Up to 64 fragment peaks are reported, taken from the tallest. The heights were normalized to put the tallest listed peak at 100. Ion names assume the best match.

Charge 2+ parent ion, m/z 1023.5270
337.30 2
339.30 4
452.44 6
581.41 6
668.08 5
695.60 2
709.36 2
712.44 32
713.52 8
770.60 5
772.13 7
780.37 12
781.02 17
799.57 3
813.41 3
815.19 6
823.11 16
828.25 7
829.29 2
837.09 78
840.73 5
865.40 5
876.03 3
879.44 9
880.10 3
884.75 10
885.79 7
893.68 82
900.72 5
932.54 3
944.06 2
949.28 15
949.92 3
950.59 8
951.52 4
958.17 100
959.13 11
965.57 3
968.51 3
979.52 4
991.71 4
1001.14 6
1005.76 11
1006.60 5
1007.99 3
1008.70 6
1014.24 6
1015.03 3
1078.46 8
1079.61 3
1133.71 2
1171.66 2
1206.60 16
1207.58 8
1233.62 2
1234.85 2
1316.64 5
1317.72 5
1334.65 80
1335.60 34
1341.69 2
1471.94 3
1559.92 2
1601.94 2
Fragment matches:
712.44 y6 or b7
780.37 b15++
813.41 b8
884.75 b17-H2O++
893.68 b17++
900.72 y17++
932.54 b9-H2O
949.28 b18-H2O++
958.17 b18++
968.51 y8
979.52 a10
1078.46 b11
1206.60 b12
1207.58 b12 13C
1233.62 y11
1334.65 y12 or b13
1471.94 y13
1559.92 b15
Putative peptide: VFAGAEHTHGAQQPQLLEI
Conf.: almost certain
Close rivals: none close
Modifications: none | Elemental formula: C91H140N26O28 | Calculated mass: 2045.0330 Da | Precursor mass error: +3.1 ppm | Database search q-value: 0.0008 | Stretches of unproven order: V1-F2, A3-E6, H7-T8, H9-A11, Q13-Q15

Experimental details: Organisms in this study: Bathymodiolus thermophilus and Bathymodiolus azoricus. The sample: material: gill tissue. Peptides were produced with trypsin as the protease. Fragment masses are of low resolution, good to about 0.5 m/z.